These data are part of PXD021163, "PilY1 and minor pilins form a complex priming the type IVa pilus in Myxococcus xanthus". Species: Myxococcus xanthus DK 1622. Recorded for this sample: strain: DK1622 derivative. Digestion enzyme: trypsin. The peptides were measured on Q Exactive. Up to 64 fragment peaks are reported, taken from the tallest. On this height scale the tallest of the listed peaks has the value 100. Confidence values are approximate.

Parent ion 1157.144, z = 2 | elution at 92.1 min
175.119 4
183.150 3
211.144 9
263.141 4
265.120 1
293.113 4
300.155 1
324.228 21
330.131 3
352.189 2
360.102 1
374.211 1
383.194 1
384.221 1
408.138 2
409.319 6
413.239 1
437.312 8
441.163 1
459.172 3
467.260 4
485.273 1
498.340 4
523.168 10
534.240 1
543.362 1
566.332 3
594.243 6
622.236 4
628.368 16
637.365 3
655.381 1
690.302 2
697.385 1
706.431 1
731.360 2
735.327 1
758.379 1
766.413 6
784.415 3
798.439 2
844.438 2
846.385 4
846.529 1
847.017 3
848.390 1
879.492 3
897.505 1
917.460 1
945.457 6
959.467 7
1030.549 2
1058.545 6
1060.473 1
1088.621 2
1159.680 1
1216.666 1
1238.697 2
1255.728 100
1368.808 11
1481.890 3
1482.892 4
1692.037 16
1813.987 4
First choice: YEDDVPLLIPPVNAAHAPLIR [90%]
Monoisotopic mass: 2312.2529 Da | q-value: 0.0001 | Source protein: aspartate-semialdehyde dehydrogenase (asd, Q1D7W5) | Species: Myxococcus xanthus | Residues the ladder does not order: Y1-E2, P6-L7, P10-A15, H16-A17, P18-I20
Interpreted peaks:
m/z 175.12: y1
m/z 183.15: int. PL-CO
m/z 211.14: int. PL
m/z 265.12: a2
m/z 293.11: b2
m/z 324.23: int. PLL
m/z 330.13: int. DDV
m/z 360.10: int. EDD
m/z 408.14: b3
m/z 437.31: int. PLLI
m/z 459.17: int. EDDV
m/z 498.34: y4
m/z 523.17: b4
m/z 594.24: a5
m/z 622.24: b5
m/z 628.37: y12(2+)
m/z 706.43: y6
m/z 846.53: y16(2+)
m/z 917.46: a8
m/z 945.46: b8
m/z 1030.55: a9
m/z 1058.55: b9
m/z 1238.70: y12-NH3
m/z 1255.73: y12
m/z 1368.81: y13
m/z 1481.89: y14
m/z 1482.89: y14 isotope
m/z 1692.04: y16